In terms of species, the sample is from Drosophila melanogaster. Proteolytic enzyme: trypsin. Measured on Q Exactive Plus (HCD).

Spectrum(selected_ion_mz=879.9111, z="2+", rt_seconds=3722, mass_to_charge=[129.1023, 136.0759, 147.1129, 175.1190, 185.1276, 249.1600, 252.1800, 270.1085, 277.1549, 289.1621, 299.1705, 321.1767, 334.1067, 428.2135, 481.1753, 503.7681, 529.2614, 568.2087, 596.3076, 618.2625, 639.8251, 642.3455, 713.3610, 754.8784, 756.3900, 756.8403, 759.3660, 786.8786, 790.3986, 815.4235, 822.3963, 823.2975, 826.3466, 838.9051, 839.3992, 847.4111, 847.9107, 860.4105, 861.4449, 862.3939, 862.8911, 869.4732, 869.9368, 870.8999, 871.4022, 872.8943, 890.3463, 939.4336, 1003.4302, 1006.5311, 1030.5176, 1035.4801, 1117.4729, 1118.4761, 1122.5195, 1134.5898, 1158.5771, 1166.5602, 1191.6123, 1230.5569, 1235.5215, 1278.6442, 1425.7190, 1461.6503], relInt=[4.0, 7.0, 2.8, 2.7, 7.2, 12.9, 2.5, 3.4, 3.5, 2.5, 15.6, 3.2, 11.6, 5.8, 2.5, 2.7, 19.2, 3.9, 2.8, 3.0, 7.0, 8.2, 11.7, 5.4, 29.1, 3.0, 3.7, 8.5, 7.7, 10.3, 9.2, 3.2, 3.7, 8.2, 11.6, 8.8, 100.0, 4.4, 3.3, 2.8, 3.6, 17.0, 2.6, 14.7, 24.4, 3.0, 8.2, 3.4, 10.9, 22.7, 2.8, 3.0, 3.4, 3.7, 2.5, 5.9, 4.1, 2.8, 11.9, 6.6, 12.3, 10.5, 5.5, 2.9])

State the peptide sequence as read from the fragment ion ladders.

The neutral mass calculated from the precursor m/z 879.9111 and charge 2+ is 1757.808 Da.

Here is the y series, read from the C-terminus and starting from water plus a proton (19.018):
y1 185.1276: +166.1098 = R(+10.01)
y2 299.1705: +114.0429 = N
y3 428.2135: +129.0430 = E
y4 529.2614: +101.0479 = T
y5 642.3455: +113.0841 = L/I
y6 756.3900: +114.0445 = N
y7 869.4732: +113.0832 = L/I
y8 1006.5311: +137.0579 = H
y9 1134.5898: +128.0587 = Q
y10 1191.6123: +57.0225 = G
y11 1278.6442: +87.0319 = S
y12 1425.7190: +147.0748 = F
What is left from the last y ion to MH+: 333.10 = a gap that could be M(+15.99) + W

Starting from a proton (1.007), the b series reads from the N-terminus:
b? 334.1067: +333.0994 = a gap that could be M(+15.99) + W
b? 481.1753: +147.0686 = F
b? 568.2087: +87.0334 = S
b? 890.3463: +322.1376 = a gap, left open
b? 1003.4302: +113.0839 = L/I
b? 1117.4729: +114.0427 = N
b? 1230.5569: +113.0840 = L/I

So far the sequence reads [333.0994]FSGQHLNLTENR(+10), with masses in place of the unread parts. L = Leu or Ile.

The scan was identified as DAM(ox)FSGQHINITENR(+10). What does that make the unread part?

333.0994 = DAM(ox) (calculated 333.099)
The peptide's calculated mass is 1757.803 Da.

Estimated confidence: 0.99
Identified fragments: [(185.1276, "y_1"), (270.1085, "b_3-CH4SO"), (299.1705, "y_2"), (334.1067, "b_3"), (428.2135, "y_3"), (481.1753, "b_4"), (503.7681, "y_8++"), (529.2614, "y_4"), (568.2087, "b_5"), (596.3076, "y_10++"), (639.8251, "y_11++"), (642.3455, "y_5"), (713.3610, "y_12++"), (754.8784, "y_13-CH4SO++"), (756.3900, "y_6"), (786.8786, "y_13++"), (790.3986, "y_14-CH4SO++"), (822.3963, "y_14++"), (826.3466, "b_8-CH4SO"), (847.9107, "prec-CH4SO++"), (869.4732, "y_7"), (870.8999, "prec-H2O++"), (871.4022, "prec-NH3++"), (890.3463, "b_8"), (939.4336, "b_9-CH4SO"), (1003.4302, "b_9"), (1006.5311, "y_8"), (1117.4729, "b_10"), (1118.4761, "b_10 13C"), (1134.5898, "y_9"), (1166.5602, "b_11-CH4SO"), (1191.6123, "y_10"), (1230.5569, "b_11"), (1278.6442, "y_11"), (1425.7190, "y_12")]